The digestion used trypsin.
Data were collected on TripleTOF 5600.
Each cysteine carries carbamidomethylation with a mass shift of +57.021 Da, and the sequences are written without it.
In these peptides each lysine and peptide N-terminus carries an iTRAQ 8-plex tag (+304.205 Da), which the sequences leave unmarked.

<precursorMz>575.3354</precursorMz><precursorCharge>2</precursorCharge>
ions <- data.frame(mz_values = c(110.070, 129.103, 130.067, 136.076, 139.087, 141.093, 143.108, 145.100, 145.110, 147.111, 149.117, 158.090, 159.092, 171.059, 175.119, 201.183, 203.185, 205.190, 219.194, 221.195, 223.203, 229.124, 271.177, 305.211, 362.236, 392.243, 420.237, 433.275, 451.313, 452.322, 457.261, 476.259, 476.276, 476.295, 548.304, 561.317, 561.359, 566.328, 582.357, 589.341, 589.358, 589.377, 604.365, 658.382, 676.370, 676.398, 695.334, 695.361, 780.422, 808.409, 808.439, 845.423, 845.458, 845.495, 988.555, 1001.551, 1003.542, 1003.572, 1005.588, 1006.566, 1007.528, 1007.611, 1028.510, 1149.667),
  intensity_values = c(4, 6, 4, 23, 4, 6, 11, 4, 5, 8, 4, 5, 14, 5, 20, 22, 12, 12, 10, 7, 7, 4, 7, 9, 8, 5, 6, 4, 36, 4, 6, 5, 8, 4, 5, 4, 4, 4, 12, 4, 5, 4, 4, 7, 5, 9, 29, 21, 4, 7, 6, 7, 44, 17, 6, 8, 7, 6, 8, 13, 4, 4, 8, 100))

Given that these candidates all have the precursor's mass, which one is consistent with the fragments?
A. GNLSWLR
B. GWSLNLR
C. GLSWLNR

A, peptide GNLSWLR. Matches among the b and y ions: 6 for A, 3 for B and 2 for C.

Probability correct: 98%
Peak assignments: y(1)-NH3 158.090, W immonium 159.092, y(1) 175.119, y(2)-NH3 271.177, tag ion 305.211, b(1) 362.236, y(3)-NH3 457.261, b(2) 476.276, y(4) 561.317, a(3) 561.359, p-H2O²⁺ 566.328, b(3) 589.358, b(4)-H2O 658.382, b(4) 676.398, b(5)-NH3 845.458, p 1149.667